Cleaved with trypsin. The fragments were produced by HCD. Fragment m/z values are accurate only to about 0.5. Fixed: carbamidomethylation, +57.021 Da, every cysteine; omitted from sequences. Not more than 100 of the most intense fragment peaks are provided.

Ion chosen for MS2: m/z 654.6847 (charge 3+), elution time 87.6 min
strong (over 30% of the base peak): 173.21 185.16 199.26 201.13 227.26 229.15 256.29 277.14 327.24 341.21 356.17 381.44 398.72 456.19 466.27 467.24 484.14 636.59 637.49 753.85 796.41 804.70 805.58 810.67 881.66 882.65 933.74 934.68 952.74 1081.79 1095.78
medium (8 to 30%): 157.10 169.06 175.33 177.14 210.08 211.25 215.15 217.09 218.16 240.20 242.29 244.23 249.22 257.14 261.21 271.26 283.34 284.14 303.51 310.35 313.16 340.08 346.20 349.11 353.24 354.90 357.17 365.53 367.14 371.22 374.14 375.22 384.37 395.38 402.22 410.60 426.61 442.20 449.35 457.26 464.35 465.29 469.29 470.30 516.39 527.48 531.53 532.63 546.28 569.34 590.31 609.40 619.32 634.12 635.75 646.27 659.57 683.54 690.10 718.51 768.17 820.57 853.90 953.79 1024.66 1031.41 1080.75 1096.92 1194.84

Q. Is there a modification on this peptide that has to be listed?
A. No, nothing to report.

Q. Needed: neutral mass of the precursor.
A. 1961.032 Da, calculated as (m/z − 1.00728) × 3.

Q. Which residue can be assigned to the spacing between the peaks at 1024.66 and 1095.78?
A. Observed difference: 71.12. Matching residue: alanine (A). Residue mass: 71.04.

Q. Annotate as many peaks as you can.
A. 256.29 b3, 796.41 y8, 1095.78 y11, 753.85 y16²⁺, 327.24 b4, 356.17 y4-H2O, 456.19 b5, 527.48 b12²⁺ or b6, 659.57 y7, 1024.66 y10, 374.14 y4, 175.33 y1, 1194.84 y12, 690.10 y14²⁺, 1096.92 y11+i, 718.51 y15²⁺

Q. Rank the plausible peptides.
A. AALAEAGLAVADLHGDLAGAR
P(correct): 99%

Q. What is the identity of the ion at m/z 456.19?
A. The peak at m/z 456.19 is the ion b5, which here means the first 5 residues (AALAE), charge 1+.